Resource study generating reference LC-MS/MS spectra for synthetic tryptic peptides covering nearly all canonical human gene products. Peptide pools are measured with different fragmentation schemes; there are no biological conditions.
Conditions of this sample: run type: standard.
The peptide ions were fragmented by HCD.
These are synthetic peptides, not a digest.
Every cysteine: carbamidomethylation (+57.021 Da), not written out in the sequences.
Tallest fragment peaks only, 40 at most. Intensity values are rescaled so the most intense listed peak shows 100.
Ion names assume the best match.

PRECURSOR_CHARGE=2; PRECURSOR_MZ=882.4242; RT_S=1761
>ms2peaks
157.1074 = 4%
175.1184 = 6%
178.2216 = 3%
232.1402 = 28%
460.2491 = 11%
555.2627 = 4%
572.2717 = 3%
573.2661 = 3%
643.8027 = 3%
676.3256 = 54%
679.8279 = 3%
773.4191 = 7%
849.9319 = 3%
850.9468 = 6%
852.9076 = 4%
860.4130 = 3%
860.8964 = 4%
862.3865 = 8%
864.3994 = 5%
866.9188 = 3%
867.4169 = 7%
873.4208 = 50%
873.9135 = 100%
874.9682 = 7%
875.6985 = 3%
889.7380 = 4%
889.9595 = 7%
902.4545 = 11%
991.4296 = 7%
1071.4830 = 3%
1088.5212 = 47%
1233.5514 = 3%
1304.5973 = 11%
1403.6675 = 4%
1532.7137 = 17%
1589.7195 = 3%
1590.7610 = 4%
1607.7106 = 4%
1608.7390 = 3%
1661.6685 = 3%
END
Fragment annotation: {"y1": 175.1184, "y2": 232.1402, "y4": 460.2491, "y6": 676.3256, "y8": 862.3865, "y9": 991.4296, "y11": 1233.5514, "y15": 1607.7106, "b7": 773.4191, "b8": 902.4545, "b10": 1088.5212, "b12": 1304.5973, "b13": 1403.6675, "b14": 1532.7137, "b15": 1589.7195, "y1-H2O": 157.1074, "y5-NH3": 572.2717, "b10-NH3": 1071.4830, "b12-H2O^2+": 643.8027, "precursor-H2O^2+": 873.4208, "precursor-NH3^2+": 873.9135}
Match: RSSLSLEEADSEVEGR
Certainty: almost certain, 99%
Formula: C70H118N22O31
Monoisotopic mass: 1762.8333 Da
Precursor mass error: +0.3 ppm
Explained intensity: 83%
Measured neutral mass: 1762.834 Da